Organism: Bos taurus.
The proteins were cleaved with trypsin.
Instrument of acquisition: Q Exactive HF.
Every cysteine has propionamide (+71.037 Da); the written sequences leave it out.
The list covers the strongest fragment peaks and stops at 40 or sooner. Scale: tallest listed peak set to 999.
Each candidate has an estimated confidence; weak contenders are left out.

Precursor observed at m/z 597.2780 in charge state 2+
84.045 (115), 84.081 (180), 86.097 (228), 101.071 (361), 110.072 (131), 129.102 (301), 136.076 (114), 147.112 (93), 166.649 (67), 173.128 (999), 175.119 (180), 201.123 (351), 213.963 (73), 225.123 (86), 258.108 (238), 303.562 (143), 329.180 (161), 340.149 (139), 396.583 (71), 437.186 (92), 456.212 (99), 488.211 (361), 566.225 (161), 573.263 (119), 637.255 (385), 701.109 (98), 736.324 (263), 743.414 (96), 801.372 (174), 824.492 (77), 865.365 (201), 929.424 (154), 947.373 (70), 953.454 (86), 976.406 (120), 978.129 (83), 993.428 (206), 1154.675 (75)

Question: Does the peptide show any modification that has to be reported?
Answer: Yes, specifically oxidation on M8.

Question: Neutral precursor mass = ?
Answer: 1192.541 Da. Working: subtract the proton mass 1.00728 from the m/z, then multiply by 2.

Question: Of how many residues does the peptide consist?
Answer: The peptide has 10 residues.

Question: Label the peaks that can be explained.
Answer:
84.045: immonium E-H2O
101.071: immonium Q
173.128: a2
175.119: y1
201.123: b2
258.108: int(QE)
329.180: b3
437.186: y3
488.211: y8-H2O^2+
566.225: y4
573.263: y5-CH4SO
637.255: y5
736.324: y6
801.372: y7-CH4SO
865.365: y7
929.424: y8-CH4SO
976.406: y8-NH3
993.428: y8

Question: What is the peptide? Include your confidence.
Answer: TVQEVAEM[Oxidation]DR (99%)